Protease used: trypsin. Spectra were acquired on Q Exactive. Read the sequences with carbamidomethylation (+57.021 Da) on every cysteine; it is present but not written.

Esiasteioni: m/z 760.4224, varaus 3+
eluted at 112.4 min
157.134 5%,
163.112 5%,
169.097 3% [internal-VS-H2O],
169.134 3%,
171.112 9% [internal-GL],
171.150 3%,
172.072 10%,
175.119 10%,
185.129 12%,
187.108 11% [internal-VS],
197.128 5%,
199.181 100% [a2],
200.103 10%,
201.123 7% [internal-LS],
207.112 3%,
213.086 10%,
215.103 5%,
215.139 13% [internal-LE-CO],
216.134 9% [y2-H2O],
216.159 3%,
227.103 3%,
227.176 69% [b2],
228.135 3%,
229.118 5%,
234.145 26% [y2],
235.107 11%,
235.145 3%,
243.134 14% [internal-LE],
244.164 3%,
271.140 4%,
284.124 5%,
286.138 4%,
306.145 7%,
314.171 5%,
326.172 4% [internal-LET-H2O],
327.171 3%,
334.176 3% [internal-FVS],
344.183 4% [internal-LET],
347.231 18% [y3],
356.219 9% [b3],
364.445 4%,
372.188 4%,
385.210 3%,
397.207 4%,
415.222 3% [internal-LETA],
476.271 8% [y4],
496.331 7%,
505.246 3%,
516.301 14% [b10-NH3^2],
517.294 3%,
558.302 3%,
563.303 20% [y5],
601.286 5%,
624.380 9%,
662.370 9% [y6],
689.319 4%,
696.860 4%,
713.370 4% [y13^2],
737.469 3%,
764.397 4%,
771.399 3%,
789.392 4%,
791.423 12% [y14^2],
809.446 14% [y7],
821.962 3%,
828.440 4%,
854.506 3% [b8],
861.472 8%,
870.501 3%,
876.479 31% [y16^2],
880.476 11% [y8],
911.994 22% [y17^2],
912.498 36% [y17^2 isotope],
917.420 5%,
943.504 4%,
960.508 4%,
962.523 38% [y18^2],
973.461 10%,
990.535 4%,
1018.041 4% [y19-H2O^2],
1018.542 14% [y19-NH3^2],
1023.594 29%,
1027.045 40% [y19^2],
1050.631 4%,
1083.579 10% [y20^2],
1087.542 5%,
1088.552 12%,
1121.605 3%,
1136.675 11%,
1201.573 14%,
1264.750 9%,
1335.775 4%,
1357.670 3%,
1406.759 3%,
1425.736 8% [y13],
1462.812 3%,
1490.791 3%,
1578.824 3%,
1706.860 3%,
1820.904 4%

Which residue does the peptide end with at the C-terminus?
Lysine (K)

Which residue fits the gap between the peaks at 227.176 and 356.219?
A gap of 129.043 fits glutamate (E), residue mass 129.043.

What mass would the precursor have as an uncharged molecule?
2278.245 Da, the result of (m/z minus 1.00728) times 3.

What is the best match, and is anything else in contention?
ILETAGLRPPGFFAFVSELSK - confident, 99%
Probable second peptide in the scan: GNLSKEGETGIDVVAYAAQISAQLGAHVIK (4+, m/z 760.66): b2 172.072, b4 372.188, y6 624.380, y7 737.469, b10 973.461, y10 1023.594, y11 1136.675, b12 1201.573, y13 1335.775